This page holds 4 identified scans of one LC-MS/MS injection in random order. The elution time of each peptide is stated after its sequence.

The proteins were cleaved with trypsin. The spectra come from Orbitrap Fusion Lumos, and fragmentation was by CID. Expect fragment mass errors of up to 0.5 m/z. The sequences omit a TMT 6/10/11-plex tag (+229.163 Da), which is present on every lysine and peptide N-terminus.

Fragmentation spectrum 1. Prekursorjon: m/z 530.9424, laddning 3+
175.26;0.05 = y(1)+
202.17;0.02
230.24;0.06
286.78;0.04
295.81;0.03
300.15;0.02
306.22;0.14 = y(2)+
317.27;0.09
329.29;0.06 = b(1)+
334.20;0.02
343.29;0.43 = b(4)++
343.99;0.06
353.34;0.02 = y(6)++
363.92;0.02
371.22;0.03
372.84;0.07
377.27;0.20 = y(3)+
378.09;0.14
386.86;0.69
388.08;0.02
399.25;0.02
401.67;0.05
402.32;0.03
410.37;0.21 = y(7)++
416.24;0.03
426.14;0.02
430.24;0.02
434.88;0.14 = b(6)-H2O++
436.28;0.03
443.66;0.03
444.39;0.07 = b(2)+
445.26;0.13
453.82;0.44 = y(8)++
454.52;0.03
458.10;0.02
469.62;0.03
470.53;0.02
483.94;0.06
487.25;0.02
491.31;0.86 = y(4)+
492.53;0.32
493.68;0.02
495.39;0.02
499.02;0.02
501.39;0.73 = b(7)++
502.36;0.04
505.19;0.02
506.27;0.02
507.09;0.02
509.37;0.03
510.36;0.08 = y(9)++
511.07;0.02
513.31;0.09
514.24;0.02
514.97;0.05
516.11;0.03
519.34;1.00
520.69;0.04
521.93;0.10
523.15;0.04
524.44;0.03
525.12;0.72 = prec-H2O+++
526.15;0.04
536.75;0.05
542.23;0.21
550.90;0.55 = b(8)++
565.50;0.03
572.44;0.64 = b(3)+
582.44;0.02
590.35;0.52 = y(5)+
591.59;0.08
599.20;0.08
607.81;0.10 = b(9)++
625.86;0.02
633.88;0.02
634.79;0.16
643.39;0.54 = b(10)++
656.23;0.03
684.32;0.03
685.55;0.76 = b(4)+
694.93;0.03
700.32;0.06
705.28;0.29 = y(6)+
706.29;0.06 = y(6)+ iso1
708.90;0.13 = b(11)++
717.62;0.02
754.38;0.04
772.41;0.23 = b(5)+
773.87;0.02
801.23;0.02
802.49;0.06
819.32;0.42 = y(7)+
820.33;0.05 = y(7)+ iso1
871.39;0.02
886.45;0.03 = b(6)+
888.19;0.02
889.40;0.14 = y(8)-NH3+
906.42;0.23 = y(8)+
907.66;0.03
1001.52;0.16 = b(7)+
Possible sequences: {"VDQLSNDVNAMR": "99%"}
RT: 81.4 min

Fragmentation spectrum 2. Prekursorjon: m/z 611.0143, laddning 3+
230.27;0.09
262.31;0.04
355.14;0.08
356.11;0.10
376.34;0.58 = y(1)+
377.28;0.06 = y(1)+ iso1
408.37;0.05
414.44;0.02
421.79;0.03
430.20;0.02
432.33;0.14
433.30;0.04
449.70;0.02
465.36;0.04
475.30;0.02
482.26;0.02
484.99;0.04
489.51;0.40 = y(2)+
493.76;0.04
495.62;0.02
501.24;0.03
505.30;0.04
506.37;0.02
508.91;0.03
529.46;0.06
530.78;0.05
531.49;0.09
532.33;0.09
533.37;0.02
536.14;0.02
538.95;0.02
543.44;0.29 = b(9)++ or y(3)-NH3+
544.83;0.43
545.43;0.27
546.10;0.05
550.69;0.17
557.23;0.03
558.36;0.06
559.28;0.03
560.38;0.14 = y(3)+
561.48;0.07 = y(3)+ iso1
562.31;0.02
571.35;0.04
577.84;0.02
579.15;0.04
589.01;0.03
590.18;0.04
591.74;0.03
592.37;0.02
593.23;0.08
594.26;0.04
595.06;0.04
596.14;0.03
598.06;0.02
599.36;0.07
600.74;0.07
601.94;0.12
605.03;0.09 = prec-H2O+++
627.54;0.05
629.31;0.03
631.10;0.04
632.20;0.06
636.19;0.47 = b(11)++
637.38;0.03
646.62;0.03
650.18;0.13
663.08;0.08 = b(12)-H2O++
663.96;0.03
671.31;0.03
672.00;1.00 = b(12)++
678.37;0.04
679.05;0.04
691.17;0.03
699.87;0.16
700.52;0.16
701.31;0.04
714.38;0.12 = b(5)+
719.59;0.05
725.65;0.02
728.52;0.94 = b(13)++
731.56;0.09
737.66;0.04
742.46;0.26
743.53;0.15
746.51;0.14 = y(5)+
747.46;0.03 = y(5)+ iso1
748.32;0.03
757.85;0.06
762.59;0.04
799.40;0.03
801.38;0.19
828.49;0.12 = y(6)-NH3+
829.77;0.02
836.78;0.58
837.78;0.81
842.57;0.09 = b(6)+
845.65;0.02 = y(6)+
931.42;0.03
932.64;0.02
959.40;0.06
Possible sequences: {"AGDQIQSGVDAAIK": "99%"}
RT: 77.1 min

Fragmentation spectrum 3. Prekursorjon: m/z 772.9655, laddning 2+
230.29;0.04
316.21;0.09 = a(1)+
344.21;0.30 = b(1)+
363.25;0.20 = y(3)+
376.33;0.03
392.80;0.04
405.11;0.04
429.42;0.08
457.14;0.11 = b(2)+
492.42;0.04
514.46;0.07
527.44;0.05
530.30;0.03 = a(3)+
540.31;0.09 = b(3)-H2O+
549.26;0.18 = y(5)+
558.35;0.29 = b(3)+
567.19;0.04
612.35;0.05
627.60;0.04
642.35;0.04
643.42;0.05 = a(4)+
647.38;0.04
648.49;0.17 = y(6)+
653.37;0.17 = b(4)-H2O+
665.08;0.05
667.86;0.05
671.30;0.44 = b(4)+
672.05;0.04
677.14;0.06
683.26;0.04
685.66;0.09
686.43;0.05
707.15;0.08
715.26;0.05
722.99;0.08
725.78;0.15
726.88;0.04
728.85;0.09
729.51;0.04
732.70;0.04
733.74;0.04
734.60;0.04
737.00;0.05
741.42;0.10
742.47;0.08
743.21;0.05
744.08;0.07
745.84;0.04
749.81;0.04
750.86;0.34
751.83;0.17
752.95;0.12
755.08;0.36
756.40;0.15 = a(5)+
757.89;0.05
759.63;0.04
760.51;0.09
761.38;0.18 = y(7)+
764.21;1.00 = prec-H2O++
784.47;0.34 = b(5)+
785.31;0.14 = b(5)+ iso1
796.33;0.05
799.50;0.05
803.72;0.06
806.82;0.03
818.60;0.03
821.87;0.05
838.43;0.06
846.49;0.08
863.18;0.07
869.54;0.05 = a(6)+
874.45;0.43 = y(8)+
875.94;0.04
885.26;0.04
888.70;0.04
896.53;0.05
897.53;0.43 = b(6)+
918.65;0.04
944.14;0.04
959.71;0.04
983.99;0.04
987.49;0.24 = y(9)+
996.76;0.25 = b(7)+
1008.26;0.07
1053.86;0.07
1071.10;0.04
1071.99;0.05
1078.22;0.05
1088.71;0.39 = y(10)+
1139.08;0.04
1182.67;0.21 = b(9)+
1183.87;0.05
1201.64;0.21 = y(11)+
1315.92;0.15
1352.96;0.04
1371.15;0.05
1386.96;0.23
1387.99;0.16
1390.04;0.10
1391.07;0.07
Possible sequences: {"NLTILIVGETSR": "99%"}
RT: 132.5 min

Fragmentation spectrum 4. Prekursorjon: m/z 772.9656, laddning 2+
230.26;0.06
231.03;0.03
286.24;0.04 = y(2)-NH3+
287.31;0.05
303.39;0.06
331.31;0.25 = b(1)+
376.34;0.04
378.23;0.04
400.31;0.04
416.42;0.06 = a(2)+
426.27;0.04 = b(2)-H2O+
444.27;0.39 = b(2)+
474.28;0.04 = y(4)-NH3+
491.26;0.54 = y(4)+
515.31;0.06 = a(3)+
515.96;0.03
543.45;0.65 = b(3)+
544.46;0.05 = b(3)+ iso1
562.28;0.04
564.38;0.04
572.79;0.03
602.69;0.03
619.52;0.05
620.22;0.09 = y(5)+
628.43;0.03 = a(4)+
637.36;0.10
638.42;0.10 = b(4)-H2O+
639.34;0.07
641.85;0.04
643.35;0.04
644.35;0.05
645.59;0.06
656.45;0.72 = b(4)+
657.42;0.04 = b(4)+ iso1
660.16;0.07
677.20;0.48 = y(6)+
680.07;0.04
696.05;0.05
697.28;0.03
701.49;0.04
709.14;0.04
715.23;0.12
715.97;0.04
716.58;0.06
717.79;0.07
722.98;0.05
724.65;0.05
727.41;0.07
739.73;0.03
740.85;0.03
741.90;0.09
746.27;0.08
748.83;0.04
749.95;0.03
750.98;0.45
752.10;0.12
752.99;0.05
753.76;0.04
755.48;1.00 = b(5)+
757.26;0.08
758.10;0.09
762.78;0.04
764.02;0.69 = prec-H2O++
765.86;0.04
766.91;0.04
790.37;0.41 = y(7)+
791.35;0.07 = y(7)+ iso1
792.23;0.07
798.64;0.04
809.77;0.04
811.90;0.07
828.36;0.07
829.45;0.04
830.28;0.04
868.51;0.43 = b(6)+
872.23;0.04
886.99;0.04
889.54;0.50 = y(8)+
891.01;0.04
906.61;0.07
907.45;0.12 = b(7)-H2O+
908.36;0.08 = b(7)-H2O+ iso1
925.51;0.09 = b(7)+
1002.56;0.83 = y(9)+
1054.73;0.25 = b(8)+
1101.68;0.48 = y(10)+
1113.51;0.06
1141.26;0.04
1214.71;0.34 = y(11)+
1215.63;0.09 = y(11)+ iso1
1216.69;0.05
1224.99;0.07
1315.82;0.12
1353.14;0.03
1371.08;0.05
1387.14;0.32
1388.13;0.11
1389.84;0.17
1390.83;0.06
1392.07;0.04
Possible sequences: {"TLVLVIGESTQR": "99%"}
RT: 120.1 min